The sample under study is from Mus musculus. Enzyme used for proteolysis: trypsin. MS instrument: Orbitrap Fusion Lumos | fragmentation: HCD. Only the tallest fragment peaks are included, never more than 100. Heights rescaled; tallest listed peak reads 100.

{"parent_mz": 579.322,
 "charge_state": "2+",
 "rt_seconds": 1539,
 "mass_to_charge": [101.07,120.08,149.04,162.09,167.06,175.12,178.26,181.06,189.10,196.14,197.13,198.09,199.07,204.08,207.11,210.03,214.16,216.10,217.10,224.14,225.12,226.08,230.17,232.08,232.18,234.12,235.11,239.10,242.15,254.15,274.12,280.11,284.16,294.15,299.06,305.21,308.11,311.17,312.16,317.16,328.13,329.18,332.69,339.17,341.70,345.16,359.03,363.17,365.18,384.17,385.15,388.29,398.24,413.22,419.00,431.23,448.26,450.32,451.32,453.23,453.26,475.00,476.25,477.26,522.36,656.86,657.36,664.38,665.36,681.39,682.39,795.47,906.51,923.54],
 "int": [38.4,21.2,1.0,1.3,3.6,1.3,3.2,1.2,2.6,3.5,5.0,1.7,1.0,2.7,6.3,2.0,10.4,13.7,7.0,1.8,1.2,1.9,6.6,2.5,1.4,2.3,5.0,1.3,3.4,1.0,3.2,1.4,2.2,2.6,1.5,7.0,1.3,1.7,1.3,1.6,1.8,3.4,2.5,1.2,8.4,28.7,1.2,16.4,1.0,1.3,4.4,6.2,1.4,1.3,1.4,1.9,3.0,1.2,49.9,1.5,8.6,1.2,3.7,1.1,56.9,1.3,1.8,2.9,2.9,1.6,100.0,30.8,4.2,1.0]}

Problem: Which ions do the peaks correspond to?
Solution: imm. Q (101.07); imm. F (120.08); int. SQ-H2O (198.09); int. C[+57.0215]A-CO (204.08); a2 (207.11); int. QI-CO (214.16); int. SQ (216.10); b2-H2O (217.10); int. C[+57.0215]A (232.08); b2 (235.11); int. QI (242.15); int. IC[+57.0215] (274.12); cleaved tag (305.21); int. SQI-H2O (311.17); int. SQI (329.18); b3-H2O (345.16); b3 (363.17); y4^2 (398.24); a4 (448.26); y1 (451.32); b4 (476.25); y2 (522.36); y3-H2O (664.38); y3-NH3 (665.36); y3 (682.39); y4 (795.47); y5-NH3 (906.51); y5 (923.54)

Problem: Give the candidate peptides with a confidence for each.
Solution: FSQIC[+57.0215]AK[+304.2071] (firm, 98%)